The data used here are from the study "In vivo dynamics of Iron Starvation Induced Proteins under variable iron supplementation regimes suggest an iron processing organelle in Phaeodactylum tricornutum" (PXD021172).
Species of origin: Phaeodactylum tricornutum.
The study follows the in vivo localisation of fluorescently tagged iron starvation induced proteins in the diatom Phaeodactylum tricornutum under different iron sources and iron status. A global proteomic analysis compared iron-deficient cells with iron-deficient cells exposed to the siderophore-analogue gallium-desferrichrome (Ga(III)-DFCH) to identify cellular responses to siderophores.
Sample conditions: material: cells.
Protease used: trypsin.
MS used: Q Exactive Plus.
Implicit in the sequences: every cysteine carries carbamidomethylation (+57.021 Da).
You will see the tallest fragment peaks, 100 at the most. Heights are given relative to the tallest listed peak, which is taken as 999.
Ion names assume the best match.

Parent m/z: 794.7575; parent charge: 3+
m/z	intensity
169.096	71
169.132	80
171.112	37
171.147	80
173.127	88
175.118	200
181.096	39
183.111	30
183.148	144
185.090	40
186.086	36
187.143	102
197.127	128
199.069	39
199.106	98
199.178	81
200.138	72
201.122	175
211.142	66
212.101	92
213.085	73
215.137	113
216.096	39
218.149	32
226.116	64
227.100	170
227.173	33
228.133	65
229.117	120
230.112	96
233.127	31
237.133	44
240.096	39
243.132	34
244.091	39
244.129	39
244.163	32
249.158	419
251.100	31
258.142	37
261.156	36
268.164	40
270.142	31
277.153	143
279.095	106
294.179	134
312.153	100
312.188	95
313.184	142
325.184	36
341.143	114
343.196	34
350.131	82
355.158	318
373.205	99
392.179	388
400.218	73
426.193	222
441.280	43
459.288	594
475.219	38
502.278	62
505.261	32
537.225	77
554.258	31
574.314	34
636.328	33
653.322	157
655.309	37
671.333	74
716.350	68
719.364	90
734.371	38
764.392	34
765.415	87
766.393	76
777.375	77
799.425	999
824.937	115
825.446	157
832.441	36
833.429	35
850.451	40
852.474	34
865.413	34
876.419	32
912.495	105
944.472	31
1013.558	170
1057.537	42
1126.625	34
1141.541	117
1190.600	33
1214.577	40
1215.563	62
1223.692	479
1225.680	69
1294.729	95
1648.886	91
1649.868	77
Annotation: y4+ = 459.29; y5+ = 574.31; y7+ = 799.43; y7++ = 400.22; y9+ = 1013.56; y10+ = 1126.63; y11+ = 1223.69; y12+ = 1294.73; y15+ = 1648.89; y15++ = 824.94; b2+ = 277.15; b3+ = 392.18; b4+ = 505.26; b6+ = 734.37; y4-H2O+ = 441.28; b6-H2O+ = 716.35; b10-H2O+ = 1141.54; a2+ = 249.16; internal PIT-H2O = 294.18; internal PIT = 312.19; internal PSK = 313.18; internal LTQ-H2O = 325.18; internal PQD = 341.14; internal LTQ = 343.20; internal QPE = 355.16; internal PEQA = 426.19; internal PEQAPI = 636.33; internal PQDPSK = 653.32
Ranking:
- IYDLTQPEQAPITIPQDPSKK (0.99)
Elemental formula: C107H172N26O35
Monoisotopic mass: 2381.2478 Da
Bonds covered: 11 of 20
Organism: Phaeodactylum tricornutum
Observed mass: 2381.251 Da